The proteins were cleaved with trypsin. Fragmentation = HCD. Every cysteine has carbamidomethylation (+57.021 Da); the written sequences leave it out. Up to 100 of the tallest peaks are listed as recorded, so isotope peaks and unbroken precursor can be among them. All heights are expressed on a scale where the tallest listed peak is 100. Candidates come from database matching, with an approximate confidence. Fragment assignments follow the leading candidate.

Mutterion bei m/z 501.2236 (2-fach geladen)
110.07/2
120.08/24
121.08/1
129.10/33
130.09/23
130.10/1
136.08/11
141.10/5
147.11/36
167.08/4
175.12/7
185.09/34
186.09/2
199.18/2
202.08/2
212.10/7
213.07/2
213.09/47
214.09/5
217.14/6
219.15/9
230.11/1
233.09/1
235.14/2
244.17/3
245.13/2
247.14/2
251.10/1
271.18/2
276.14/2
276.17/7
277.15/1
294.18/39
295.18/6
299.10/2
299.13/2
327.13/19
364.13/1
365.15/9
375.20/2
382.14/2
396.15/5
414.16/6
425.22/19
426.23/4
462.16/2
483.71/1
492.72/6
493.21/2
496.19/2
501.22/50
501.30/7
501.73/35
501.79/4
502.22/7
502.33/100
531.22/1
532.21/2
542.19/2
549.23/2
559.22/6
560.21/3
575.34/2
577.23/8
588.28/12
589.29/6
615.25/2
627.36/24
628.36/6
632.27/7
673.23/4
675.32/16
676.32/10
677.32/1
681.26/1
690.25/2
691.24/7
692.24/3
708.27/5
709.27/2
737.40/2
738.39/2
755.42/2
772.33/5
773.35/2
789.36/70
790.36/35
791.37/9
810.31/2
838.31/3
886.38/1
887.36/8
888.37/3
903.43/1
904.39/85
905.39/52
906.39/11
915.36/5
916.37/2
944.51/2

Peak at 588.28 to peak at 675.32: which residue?
The interval measures 87.04 and matches serine (S), residue mass 87.03.

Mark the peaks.
y1 +K = 147.11, y2 +F = 294.18, y3 +M = 425.22, y4 +Y = 588.28, y5 +S = 675.32, y6 +N = 789.36, y7 +N[Deamidated] = 904.39, b2 +PN[Deamidated] = 213.09, b3 +N = 327.13, b4 +S = 414.16, b5 +Y = 577.23, b6 +M = 708.27, y1-H2O = 129.10, y1-NH3 = 130.09, y2-H2O = 276.17, y2-NH3 = 277.15, y6-NH3 = 772.33, y7-H2O = 886.38, y7-NH3 = 887.36, b4-H2O = 396.15, b5-H2O = 559.22, b6-H2O = 690.25, b6-NH3 = 691.24, b7-NH3 = 838.31, a2 = 185.09, a3 = 299.13, a5 = 549.23, p-NH3++ = 492.72, p++ = 501.22, internal NS = 202.08, internal SY-H2O = 233.09, internal SY = 251.10, internal SYM-H2O = 364.13, internal NSY = 365.15, internal SYM = 382.14, internal NSYM = 496.19, Imm-F = 120.08, Imm-Y = 136.08, Imm-F isotope = 121.08, a2 isotope = 186.09, b2 isotope = 214.09, y2 isotope = 295.18, y3 isotope = 426.23, p-NH3++ isotope = 493.21, p++ isotope = 501.73, p++ 2nd isotope = 502.22, y4 isotope = 589.29, y5 isotope = 676.32, b6-NH3 isotope = 692.24, b6 isotope = 709.27, y6 isotope = 790.36, y6 2nd isotope = 791.37, y7-NH3 isotope = 888.37, y7 isotope = 905.39, y7 2nd isotope = 906.39

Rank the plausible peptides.
* PN[Deamidated]NSYMFK, 99%

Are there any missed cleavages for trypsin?
None were missed.